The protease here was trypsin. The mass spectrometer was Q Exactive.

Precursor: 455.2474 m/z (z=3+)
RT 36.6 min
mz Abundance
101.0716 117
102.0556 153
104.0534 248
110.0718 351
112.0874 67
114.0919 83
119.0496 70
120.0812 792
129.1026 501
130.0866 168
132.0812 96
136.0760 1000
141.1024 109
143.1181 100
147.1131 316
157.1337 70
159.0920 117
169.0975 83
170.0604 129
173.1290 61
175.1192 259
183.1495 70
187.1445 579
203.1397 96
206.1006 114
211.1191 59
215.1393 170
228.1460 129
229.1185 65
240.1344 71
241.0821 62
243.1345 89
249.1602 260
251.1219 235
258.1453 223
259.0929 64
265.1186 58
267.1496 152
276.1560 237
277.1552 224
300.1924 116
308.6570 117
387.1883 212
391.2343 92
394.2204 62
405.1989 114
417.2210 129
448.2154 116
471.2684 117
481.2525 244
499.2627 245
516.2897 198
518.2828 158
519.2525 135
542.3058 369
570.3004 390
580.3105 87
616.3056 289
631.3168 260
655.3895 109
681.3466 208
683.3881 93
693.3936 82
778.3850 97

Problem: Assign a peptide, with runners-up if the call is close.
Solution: RAPSSALYLEEK
Certainty: 99%
Other possibilities: none

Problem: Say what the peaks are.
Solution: 102.0556: immonium E; 112.0874: immonium R-NH3; 129.1026: y1-H2O; 130.0866: y1-NH3; 136.0760: immonium Y; 147.1131: y1; 211.1191: b2-NH3; 228.1460: b2; 258.1453: y2-H2O; 276.1560: y2; 387.1883: y3-H2O; 394.2204: b4-H2O; 405.1989: y3; 471.2684: b9-H2O++; 481.2525: b5-H2O; 499.2627: b5; 518.2828: y4; 542.3058: a6; 570.3004: b6; 655.3895: a7; 681.3466: y5; 683.3881: b7

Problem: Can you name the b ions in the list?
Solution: b2, b5, b6 and b7.

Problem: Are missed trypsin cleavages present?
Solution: The missed-cleavage count is 1, with no cut after R1.

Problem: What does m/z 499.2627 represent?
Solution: The m/z 499.2627 peak is b5, meaning the first 5 residues (RAPSS), charge 1+.